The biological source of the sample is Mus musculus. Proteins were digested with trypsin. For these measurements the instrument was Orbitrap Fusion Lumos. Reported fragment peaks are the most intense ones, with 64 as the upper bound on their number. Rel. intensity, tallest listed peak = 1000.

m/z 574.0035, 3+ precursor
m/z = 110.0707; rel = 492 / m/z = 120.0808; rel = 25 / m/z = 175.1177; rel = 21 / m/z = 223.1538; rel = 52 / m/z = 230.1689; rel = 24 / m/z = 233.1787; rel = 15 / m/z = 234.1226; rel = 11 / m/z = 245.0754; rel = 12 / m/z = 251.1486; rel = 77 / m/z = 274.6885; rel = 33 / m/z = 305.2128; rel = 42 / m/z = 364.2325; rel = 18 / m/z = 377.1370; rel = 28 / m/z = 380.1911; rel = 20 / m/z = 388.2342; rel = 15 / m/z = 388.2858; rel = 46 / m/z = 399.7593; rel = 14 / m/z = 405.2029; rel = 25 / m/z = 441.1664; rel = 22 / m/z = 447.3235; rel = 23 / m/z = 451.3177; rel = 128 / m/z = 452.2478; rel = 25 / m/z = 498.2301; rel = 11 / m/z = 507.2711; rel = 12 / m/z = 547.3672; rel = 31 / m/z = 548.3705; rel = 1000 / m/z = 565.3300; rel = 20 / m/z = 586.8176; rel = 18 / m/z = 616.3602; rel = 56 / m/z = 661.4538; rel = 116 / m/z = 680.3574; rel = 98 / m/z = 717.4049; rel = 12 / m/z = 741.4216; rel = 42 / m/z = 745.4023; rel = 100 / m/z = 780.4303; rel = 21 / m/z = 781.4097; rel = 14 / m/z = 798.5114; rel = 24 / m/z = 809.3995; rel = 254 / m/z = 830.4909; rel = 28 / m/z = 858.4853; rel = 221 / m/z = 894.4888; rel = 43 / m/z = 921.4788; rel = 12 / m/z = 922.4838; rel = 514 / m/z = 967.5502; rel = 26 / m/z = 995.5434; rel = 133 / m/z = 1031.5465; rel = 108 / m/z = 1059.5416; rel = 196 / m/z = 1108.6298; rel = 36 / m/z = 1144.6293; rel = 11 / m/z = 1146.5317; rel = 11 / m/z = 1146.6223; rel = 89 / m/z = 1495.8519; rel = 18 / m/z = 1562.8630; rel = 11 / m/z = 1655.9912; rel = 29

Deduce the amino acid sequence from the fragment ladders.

A neutral mass of 1718.989 Da follows from the precursor at m/z 574.0035 with charge 3+.

Reading the y ions from the C-terminus, with water plus a proton (19.018) as the start:
y1 451.3177: +432.2999 = K(+304.21)
y2 548.3705: +97.0528 = P
y3 661.4538: +113.0833 = L/I
y4 798.5114: +137.0576 = H
What is left from the last y ion to MH+: 921.48 = an open gap

With a proton (1.007) as the starting point, the b ladder from the N-terminus reads:
b1 452.2478: +451.2405 = M(+15.99) with the terminal +304.21
b2 565.3300: +113.0822 = L/I
b3 680.3574: +115.0274 = D
b4 809.3995: +129.0421 = E
b5 922.4838: +113.0843 = L/I
b6 1059.5416: +137.0578 = H
Mass difference, last b ion to MH+ minus H2O: 642.44 = an open gap

The assignment is [+304.2071]-M[+15.9949]IDELHLPK[+304.2071], and calculation gives its mass as 1718.989 Da. The masses do not tell L from I, so that choice is not read from the ladders.

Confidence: almost certain, 99%
Interpreted peaks:
110.0707,Imm-H
223.1538,int(LH-CO)
245.0754,int(DE)
251.1486,int(LH)
274.6885,y2++
305.2128,intact tag
364.2325,int(LHL)
380.1911,int(ELH)
399.7593,y4++
451.3177,y1+
452.2478,b1+
548.3705,y2+
565.3300,b2+
586.8176,b7++
616.3602,b3-CH4SO+
661.4538,y3+
680.3574,b3+
745.4023,b4-CH4SO+
781.4097,a4+
798.5114,y4+
809.3995,b4+
858.4853,b5-CH4SO+
894.4888,a5+
922.4838,b5+
995.5434,b6-CH4SO+
1031.5465,a6+
1059.5416,b6+
1108.6298,b7-CH4SO+